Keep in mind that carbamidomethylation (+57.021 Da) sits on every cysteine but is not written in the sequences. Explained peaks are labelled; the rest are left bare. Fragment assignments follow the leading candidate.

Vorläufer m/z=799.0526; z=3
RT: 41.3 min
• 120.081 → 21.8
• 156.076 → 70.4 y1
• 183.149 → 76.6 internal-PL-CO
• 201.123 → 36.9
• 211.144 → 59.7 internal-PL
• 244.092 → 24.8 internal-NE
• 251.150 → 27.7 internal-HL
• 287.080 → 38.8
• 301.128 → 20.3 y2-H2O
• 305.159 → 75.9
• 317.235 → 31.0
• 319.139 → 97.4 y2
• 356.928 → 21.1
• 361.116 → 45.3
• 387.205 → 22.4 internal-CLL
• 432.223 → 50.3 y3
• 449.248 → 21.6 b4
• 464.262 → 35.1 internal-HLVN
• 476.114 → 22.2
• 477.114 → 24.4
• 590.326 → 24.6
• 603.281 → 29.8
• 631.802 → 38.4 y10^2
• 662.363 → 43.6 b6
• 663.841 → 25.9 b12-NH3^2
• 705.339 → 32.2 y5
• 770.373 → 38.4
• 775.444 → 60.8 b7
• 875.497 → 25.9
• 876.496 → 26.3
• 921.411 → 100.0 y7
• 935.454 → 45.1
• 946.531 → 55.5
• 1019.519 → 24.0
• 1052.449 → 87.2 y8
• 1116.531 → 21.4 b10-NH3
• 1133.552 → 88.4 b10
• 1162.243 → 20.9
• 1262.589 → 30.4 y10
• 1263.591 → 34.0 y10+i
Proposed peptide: TPHLVNLNEDPLMSECLLYH (99%)
Mods: only the fixed ones
Theoretical neutral mass: 2394.1348 Da
Precursor mass error: +0.5 ppm
Matched intensity: 64%
Source protein: Kinesin-like protein KIF1C (KIF1C, O43896)
Residues: 498-517
Species: Homo sapiens
Termini: one end was not made by the enzyme

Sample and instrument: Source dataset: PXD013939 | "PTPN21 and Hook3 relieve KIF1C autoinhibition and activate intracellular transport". Derived from Homo sapiens. The sample: material: purified recombinant KIF1C-GFP; treatment: none (KIF1C alone); salt: 500 mM NaCl. Digestion protease: trypsin. Which instrument? Orbitrap Fusion.